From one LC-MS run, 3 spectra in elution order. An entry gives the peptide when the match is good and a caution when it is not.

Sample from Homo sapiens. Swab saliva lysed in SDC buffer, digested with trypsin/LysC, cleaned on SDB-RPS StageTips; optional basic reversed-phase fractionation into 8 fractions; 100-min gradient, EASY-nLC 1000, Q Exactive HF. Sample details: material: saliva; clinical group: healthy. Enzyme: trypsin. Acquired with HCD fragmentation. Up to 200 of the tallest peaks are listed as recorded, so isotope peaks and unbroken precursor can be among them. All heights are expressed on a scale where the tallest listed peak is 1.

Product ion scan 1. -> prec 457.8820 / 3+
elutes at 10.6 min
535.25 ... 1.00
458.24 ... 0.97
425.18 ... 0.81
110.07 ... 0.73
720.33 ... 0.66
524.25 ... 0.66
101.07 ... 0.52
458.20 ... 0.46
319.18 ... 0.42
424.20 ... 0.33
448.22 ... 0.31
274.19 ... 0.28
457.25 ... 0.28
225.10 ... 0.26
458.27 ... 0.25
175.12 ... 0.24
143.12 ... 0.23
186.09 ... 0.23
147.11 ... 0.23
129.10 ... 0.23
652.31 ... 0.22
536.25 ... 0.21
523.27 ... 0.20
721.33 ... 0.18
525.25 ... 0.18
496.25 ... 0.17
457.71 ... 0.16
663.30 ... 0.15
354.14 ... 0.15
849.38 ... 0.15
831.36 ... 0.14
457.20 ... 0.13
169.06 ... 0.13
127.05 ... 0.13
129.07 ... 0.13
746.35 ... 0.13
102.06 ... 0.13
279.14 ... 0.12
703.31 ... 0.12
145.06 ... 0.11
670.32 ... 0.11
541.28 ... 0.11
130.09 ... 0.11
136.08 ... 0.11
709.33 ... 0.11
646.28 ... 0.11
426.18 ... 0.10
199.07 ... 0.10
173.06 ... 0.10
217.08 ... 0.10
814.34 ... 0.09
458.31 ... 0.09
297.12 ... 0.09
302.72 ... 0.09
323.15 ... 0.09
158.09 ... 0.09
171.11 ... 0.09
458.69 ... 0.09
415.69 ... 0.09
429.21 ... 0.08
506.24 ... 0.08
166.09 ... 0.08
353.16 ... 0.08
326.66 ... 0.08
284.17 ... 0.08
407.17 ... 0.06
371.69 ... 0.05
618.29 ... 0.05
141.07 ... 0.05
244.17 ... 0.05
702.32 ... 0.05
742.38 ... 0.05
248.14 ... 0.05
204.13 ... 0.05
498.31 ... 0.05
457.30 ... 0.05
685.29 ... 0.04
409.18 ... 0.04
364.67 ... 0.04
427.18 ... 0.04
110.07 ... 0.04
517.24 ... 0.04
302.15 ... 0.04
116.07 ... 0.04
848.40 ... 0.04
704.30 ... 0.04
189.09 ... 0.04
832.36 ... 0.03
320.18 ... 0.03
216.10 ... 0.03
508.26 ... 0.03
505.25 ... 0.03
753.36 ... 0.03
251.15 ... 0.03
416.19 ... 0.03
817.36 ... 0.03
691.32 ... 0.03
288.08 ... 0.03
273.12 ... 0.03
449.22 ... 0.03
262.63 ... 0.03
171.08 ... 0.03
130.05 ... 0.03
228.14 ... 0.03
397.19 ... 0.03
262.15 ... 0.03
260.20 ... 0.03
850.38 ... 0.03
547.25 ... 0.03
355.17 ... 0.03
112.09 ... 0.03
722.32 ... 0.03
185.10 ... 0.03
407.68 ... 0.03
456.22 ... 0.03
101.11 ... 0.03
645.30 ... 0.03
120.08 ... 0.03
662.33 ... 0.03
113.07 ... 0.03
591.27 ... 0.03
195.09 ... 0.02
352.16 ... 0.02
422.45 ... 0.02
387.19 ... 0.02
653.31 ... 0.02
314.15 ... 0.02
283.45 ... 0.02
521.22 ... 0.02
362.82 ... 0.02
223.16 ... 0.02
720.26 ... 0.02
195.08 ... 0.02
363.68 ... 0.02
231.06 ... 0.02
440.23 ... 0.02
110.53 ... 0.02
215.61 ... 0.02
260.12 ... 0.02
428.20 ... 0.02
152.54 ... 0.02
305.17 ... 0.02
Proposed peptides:
#1 HSQ[+0.9840]AVQGQSEGSR (confidence 0.95)
Modified residues: deamidation on Q3
Calculated mass: 1370.6175 Da
Order not shown by the fragments: H1-S2
Fragment annotation: 175.12 (y1); 262.15 (y2); 319.18 (y3); 448.22 (y4); 535.25 (y5); 663.30 (y6); 720.33 (y7); 848.40 (y8); 225.10 (b2); 354.14 (b3); 425.18 (b4); 524.25 (b5); 262.63 (b5++); 652.31 (b6); 326.66 (b6++); 709.33 (b7); 355.17 (b7++); 158.09 (y1-NH3); 302.15 (y3-NH3); 215.61 (y4-H2O++); 216.10 (y4-NH3++); 517.24 (y5-H2O); 645.30 (y6-H2O); 646.28 (y6-NH3); 323.15 (y6-H2O++); 702.32 (y7-H2O); 703.31 (y7-NH3); 352.16 (y7-NH3++); 831.36 (y8-NH3); 415.69 (y8-H2O++); 169.06 (b3-NH3++); 407.17 (b4-H2O); 506.24 (b5-H2O); 691.32 (b7-H2O); 397.19 (a4); 496.25 (a5); 127.05 (internal-GS-H2O); 143.12 (internal-AV-CO); 145.06 (internal-GS); 171.11 (internal-AV); 186.09 (internal-QG); 189.09 (internal-SQ[+0.9840]-CO); 199.07 (internal-SQ[+0.9840]-H2O); 217.08 (internal-SQ[+0.9840]); 228.14 (internal-VQ); 273.12 (internal-GQS); 314.15 (internal-QGQ); 387.19 (internal-SQ[+0.9840]AV); 101.07 (immonium Q); 102.06 (immonium E); 110.07 (immonium H); 112.09 (immonium R-NH3); 320.18 (y3 13C); 416.19 (y8-H2O++ 13C); 426.18 (b4 13C); 427.18 (b4 13C2); 449.22 (y4 13C); 525.25 (b5 13C); 536.25 (y5 13C); 653.31 (b6 13C); 704.30 (y7-NH3 13C); 721.33 (y7 13C)

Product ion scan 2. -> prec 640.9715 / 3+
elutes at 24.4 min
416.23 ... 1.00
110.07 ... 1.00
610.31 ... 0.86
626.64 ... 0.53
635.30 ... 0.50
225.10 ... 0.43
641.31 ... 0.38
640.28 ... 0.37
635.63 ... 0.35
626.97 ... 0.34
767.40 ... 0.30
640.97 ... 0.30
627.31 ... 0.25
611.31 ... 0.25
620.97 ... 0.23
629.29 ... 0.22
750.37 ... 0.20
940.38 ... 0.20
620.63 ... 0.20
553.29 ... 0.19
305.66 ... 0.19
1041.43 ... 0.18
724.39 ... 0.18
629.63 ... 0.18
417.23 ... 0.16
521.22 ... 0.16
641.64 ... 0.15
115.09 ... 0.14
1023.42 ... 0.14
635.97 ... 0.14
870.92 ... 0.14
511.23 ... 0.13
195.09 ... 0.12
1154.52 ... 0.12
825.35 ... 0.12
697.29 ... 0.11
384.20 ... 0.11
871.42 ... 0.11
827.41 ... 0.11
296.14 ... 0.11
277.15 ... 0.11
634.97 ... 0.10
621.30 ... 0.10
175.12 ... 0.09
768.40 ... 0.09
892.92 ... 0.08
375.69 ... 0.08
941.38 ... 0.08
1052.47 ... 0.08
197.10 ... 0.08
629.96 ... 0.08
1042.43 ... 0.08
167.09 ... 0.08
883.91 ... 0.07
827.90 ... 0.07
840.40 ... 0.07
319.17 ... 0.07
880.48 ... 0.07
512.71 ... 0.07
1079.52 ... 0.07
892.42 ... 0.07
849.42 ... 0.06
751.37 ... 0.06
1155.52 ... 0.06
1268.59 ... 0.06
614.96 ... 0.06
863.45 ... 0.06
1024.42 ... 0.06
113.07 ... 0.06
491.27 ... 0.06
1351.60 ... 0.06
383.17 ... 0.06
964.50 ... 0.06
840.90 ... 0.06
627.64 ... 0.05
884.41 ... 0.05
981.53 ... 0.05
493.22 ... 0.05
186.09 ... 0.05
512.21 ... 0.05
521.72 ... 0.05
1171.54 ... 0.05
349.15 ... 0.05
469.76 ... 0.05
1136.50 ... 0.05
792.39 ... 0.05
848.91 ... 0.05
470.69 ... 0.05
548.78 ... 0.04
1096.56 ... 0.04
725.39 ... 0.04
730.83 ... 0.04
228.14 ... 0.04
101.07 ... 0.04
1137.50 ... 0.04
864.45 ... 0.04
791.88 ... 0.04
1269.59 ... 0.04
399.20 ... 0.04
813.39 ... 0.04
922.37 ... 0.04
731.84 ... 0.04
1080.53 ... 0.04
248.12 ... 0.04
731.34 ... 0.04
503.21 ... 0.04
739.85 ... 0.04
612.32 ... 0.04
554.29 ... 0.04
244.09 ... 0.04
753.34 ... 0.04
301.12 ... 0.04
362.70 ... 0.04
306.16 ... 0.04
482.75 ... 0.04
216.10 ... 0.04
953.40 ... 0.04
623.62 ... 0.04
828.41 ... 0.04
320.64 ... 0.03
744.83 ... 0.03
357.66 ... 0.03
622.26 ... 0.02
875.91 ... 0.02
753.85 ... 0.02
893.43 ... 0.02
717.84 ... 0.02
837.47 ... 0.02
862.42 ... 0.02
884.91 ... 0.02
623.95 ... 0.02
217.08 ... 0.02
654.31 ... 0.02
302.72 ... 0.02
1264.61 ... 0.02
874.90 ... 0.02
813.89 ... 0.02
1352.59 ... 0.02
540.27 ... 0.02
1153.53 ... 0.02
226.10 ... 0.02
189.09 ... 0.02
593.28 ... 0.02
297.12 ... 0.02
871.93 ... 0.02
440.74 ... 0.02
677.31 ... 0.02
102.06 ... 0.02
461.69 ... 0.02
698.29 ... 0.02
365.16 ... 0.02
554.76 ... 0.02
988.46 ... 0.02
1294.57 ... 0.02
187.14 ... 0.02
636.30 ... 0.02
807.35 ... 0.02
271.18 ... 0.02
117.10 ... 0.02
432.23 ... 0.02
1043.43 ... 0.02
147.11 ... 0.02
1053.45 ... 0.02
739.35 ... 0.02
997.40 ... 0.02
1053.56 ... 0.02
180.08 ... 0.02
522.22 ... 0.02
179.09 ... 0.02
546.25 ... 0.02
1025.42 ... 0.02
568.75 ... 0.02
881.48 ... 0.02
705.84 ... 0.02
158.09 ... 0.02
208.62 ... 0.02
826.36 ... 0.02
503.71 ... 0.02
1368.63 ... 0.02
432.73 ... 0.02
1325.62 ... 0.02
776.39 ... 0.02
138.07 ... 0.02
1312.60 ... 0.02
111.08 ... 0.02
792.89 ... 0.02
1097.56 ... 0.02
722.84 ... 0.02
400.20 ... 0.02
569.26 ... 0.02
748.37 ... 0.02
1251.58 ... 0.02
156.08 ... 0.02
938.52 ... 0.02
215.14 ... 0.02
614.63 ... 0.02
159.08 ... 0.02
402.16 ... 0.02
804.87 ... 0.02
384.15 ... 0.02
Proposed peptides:
#1 HSASQEGQDTIR[+0.9840]GHPGSR (confidence 0.99)
Modified residues: citrullination on R12
Calculated mass: 1919.8834 Da
Order not shown by the fragments: G16-S17
Fragment annotation: 175.12 (y1); 319.17 (y3); 416.23 (y4); 208.62 (y4++); 553.29 (y5); 277.15 (y5++); 610.31 (y6); 305.66 (y6++); 767.40 (y7); 384.20 (y7++); 880.48 (y8); 440.74 (y8++); 981.53 (y9); 491.27 (y9++); 1096.56 (y10); 548.78 (y10++); 705.84 (y13++); 813.39 (y15++); 848.91 (y16++); 892.42 (y17++); 225.10 (b2); 296.14 (b3); 383.17 (b4); 511.23 (b5); 320.64 (b6++); 697.29 (b7); 349.15 (b7++); 825.35 (b8); 940.38 (b9); 470.69 (b9++); 1041.43 (b10); 521.22 (b10++); 1154.52 (b11); 1368.63 (b13); 753.34 (b14++); 158.09 (y1-NH3); 399.20 (y4-NH3); 593.28 (y6-NH3); 750.37 (y7-NH3); 375.69 (y7-NH3++); 863.45 (y8-NH3); 432.23 (y8-NH3++); 964.50 (y9-NH3); 482.75 (y9-NH3++); 1079.52 (y10-NH3); 540.27 (y10-NH3++); 1264.61 (y12-NH3); 804.87 (y15-NH3++); 840.40 (y16-NH3++); 883.91 (y17-NH3++); 365.16 (b4-H2O); 493.22 (b5-H2O); 622.26 (b6-H2O); 807.35 (b8-H2O); 922.37 (b9-H2O); 461.69 (b9-H2O++); 1023.42 (b10-H2O); 512.21 (b10-H2O++); 1136.50 (b11-H2O); 568.75 (b11-H2O++); 1294.57 (b12-NH3); 1351.60 (b13-NH3); 744.83 (b14-NH3++); 197.10 (a2); 634.97 (precursor-H2O+++); 635.30 (precursor-NH3+++); 640.97 (precursor+++); 159.08 (internal-SA); 167.09 (internal-GH-CO); 186.09 (internal-GQ); 187.14 (internal-TI-CO); 189.09 (internal-DT-CO); 195.09 (internal-GH); 215.14 (internal-TI); 216.10 (internal-SQ); 217.08 (internal-DT); 244.09 (internal-QD); 271.18 (internal-IR[+0.9840]); 301.12 (internal-GQD); 402.16 (internal-SQEG); 101.07 (immonium Q); 102.06 (immonium E); 110.07 (immonium H); 111.08 (immonium H 13C); 226.10 (b2 13C); 306.16 (y6++ 13C); 417.23 (y4 13C); 432.73 (y8-NH3++ 13C); 521.72 (b10++ 13C); 522.22 (b10++ 13C2); 554.29 (y5 13C); 569.26 (b11-H2O++ 13C); 611.31 (y6 13C); 612.32 (y6 13C2); 635.63 (precursor-NH3+++ 13C); 635.97 (precursor-NH3+++ 13C2); 636.30 (precursor-NH3+++ 13C3); 641.31 (precursor+++ 13C); 641.64 (precursor+++ 13C2); 698.29 (b7 13C); 751.37 (y7-NH3 13C); 753.85 (b14++ 13C); 768.40 (y7 13C); 813.89 (y15++ 13C); 826.36 (b8 13C); 840.90 (y16-NH3++ 13C); 849.42 (y16++ 13C); 864.45 (y8-NH3 13C); 881.48 (y8 13C); 884.41 (y17-NH3++ 13C); 884.91 (y17-NH3++ 13C2); 892.92 (y17++ 13C); 893.43 (y17++ 13C2); 941.38 (b9 13C); 1024.42 (b10-H2O 13C); 1025.42 (b10-H2O 13C2); 1042.43 (b10 13C); 1043.43 (b10 13C2); 1080.53 (y10-NH3 13C); 1097.56 (y10 13C); 1137.50 (b11-H2O 13C); 1155.52 (b11 13C); 1352.59 (b13-NH3 13C)

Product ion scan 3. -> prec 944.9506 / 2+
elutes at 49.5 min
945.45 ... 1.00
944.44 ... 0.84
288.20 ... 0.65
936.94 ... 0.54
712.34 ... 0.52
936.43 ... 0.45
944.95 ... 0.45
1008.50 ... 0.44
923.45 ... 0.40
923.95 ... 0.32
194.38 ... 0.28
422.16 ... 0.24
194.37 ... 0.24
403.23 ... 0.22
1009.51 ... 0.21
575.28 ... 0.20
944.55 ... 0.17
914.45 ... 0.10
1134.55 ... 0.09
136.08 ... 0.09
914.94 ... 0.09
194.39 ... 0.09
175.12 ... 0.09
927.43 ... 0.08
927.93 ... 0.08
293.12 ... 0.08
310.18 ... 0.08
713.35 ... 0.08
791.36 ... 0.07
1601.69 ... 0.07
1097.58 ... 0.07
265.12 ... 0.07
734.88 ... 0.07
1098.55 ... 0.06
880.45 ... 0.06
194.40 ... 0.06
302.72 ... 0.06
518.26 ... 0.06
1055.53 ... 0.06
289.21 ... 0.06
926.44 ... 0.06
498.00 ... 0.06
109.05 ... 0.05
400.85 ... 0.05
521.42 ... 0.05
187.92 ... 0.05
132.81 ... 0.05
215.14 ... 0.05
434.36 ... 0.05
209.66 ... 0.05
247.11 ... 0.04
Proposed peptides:
#1 YEELQ[+0.9840]QTAGRHGDDLR (confidence 0.45)
#2 YEELQQ[+0.9840]TAGRHGDDLR (confidence 0.45)
#3 YEELQQTAGRHGDDLR as its M+1 isotope (confidence 0.05)
Fragment annotation (best match): 175.12 (y1); 288.20 (y2); 403.23 (y3); 518.26 (y4); 575.28 (y5); 712.34 (y6); 293.12 (b2); 422.16 (b3); 1601.69 (b14); 265.12 (a2); 936.43 (precursor-NH3++); 944.95 (precursor++); 136.08 (immonium Y); 289.21 (y2 13C); 713.35 (y6 13C); 936.94 (precursor-NH3++ 13C); 945.45 (precursor++ 13C)